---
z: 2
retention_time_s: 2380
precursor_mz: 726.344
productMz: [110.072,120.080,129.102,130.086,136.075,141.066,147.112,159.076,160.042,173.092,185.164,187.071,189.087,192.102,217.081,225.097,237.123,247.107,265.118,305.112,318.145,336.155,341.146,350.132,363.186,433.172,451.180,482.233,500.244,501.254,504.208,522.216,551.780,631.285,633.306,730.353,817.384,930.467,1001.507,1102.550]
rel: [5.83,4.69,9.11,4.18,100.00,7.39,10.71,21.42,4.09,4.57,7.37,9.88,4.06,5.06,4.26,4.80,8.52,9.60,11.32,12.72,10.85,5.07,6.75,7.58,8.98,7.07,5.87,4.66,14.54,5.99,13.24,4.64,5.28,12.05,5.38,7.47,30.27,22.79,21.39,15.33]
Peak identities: 110.07 is immonium H, 129.10 is y1-H2O, 130.09 is y1-NH3, 136.08 is immonium Y, 147.11 is y1, 159.08 is a2, 173.09 is internal TA, 187.07 is b2, 189.09 is internal SE-CO, 217.08 is internal SE, 225.10 is internal HS, 237.12 is internal YT-CO, 247.11 is internal YT-H2O, 265.12 is internal YT, 318.15 is internal SVM, 336.16 is internal AYT, 350.13 is b3, 363.19 is y3, 433.17 is b4-H2O, 451.18 is b4, 482.23 is y4-H2O, 500.24 is y4, 501.25 is y9++, 504.21 is b5-H2O, 522.22 is b5, 551.78 is y10++, 631.29 is y5, 633.31 is y11++, 730.35 is y6, 817.38 is y7, 930.47 is y8, 1001.51 is y9, 1102.55 is y10
Candidates, best first: {"N(+0.98)AYTALSVMHSEK": "99%"}
Molecular formula: C62H98N16O22S
Calculated monoisotopic mass: 1450.6762 Da
Intensity explained: 90%
Bond coverage: 10 of 12
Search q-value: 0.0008
Residues the ladder does not order: N1-A2, S11-E12

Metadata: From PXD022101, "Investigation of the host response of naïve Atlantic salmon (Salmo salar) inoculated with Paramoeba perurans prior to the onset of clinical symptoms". The sample analysed here came from Salmo salar. Protease: trypsin. For these measurements the instrument was Q Exactive and fragmentation was done by HCD.